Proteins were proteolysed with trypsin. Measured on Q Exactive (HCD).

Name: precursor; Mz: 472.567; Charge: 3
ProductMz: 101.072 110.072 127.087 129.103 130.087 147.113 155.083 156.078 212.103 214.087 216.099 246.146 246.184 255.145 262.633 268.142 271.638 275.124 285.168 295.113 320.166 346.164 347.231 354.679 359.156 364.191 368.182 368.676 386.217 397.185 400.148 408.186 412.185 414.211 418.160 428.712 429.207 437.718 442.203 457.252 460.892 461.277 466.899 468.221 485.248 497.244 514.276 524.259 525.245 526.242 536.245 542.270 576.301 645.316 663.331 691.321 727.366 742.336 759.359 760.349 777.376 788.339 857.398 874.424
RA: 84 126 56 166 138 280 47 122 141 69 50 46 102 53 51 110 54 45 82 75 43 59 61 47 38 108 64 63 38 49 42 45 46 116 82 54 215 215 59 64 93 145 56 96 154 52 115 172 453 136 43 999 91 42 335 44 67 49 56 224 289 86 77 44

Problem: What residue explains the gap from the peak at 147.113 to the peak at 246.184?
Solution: The spacing comes out at 99.071. That corresponds to valine (V), residue mass 99.068.

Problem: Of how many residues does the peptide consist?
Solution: Number of residues: 13.

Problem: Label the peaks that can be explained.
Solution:
b5: 542.270
b5-NH3: 525.245
y6: 663.331
y7: 777.376
y1: 147.113
y7-NH3: 760.349
y8(2+): 437.718
y8-NH3(2+): 429.207
b5-H2O: 524.259
y1-H2O: 129.103
b4: 485.248
y4: 461.277
int. PN: 212.103
y1-NH3: 130.087
b3: 414.211
a5: 514.276
b2-NH3: 268.142
y2: 246.184
b4-NH3: 468.221
y5: 576.301
a1: 101.072
int. SDNT: 418.160
b2: 285.168
y8-NH3: 857.398
b7-H2O(2+): 368.182
a4: 457.252
b7-NH3(2+): 368.676
y3: 347.231
int. GP-CO: 127.087
y7-H2O: 759.359
y8-H2O(2+): 428.712
b5(2+): 271.638
b5-H2O(2+): 262.633
int. NT: 216.099
b3-NH3: 397.185
int. GP: 155.083
b8-NH3(2+): 412.185
y8: 874.424
b6(2+): 320.166
y6-H2O: 645.316
a3: 386.217

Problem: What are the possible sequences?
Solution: QREAGPNSDNTVK
How sure: very strong
Other contenders: none

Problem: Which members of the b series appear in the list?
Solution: b2, b3, b4, b5 and b6.

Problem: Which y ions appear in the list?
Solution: y1, y2, y3, y4, y5, y6, y7 and y8.

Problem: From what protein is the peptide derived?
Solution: SH3 domain-containing protein (AXG93_4201s1390, A0A176WAX3), residues 340 to 352; number of other genes with the same peptide: 1.

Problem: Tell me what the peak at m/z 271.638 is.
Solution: m/z 271.638: b5(2+), the first 5 residues (QREAG), charge 2+.